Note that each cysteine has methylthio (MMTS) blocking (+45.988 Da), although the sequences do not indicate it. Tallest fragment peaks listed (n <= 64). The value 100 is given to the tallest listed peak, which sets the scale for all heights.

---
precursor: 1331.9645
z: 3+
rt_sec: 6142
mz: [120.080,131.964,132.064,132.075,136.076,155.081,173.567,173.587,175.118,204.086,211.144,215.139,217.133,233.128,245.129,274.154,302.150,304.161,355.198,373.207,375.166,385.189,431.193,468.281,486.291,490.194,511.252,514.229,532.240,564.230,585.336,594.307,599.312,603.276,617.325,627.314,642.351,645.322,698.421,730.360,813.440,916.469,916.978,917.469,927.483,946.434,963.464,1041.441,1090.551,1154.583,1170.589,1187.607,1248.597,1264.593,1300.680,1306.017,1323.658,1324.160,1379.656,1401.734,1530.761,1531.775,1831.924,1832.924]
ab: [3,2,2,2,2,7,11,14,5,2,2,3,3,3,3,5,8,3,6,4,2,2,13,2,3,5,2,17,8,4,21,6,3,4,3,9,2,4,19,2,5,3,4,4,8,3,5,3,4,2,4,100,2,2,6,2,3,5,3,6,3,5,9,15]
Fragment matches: y1 175.118, y2 304.161, y5 585.336, y6 698.421, y7 813.440, y8 927.483, y9 1090.551, y10 1187.607, y10^2+ 594.307, y11 1300.680, y12 1401.734, y13 1530.761, y16 1831.924, y16^2+ 916.469, b2 215.139, b4 373.207, b5 486.291, b10 963.464, b13 1248.597, y10-17 1170.589, b4-18 355.198, b5-18 468.281, b7-18 642.351, int. GP 155.081, int. IP 211.144, int. PF-28 217.133, int. PF 245.129, int. FGP 302.150, int. PYN 375.166, int. PGFE 431.193, int. PYND 490.194, int. PGFET 532.240, int. PTSYD 564.230, int. PYNDL 603.276, int. PGFETI 645.322, Imm-F 120.080, Imm-Y 136.076, y16^2+ isotope 916.978, y13 isotope 1531.775, y16 isotope 1832.924
Ranked matches:
1. TLSAISSSTDPTSYDGFGPFMPGFETIPYNDLPALER, 0.90
Modifications: none
Calculated monoisotopic mass: 3992.8666 Da
Precursor error: +1.3 ppm
Intensity explained: 75%
Backbone bonds with an ion: 17 of 36
From protein: Ornithine aminotransferase, mitochondrial (Oat, P29758)
Taxon: Mus musculus
Precursor neutral mass: 3992.872 Da
Order not shown by the fragments: T1-L2, S3-A4, S6-D10, P11-S13, Y14-M21, P22-F24, P33-L35

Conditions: The sample was obtained from Mus musculus. Conditions of this sample: material: lacrimal gland; strain: NOR/LtJ (NOD-derived); health: Sjögren's disease model (dry eye); time: 38 weeks of age; extract: urea lysate, S-Trap tryptic digest. The protease here was trypsin. MS instrument: Orbitrap Fusion ETD | fragmentation: HCD.